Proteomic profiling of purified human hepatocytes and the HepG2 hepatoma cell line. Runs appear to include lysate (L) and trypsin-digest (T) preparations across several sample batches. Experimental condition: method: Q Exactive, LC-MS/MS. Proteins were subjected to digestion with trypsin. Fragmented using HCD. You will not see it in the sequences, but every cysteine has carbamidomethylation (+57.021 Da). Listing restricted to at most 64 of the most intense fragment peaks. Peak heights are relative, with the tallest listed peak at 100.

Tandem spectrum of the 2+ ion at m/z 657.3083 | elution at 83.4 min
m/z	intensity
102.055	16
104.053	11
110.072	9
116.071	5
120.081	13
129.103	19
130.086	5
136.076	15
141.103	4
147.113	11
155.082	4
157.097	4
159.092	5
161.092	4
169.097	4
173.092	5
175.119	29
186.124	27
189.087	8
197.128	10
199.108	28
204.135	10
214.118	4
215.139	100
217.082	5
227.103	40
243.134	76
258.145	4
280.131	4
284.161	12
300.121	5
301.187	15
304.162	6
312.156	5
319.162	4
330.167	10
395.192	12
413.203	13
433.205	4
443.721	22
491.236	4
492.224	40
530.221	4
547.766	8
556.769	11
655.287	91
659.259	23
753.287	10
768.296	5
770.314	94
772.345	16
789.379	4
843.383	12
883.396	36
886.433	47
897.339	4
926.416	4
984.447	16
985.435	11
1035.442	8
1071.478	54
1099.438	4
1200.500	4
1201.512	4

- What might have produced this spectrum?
    LESTLN[+0.9840]YGMER	firm

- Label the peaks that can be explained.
  175.119,y1
304.162,y2
492.224,y4
655.287,y5
770.314,y6
883.396,y7
984.447,y8
1071.478,y9
243.134,b2
330.167,b3
753.287,y6-NH3
312.156,b3-H2O
413.203,b4-H2O
215.139,a2
161.092,int ST-CO
189.087,int ST
217.082,int ES
102.055,immonium E
104.053,immonium M
136.076,immonium Y

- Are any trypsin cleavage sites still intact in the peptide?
  Zero missed sites.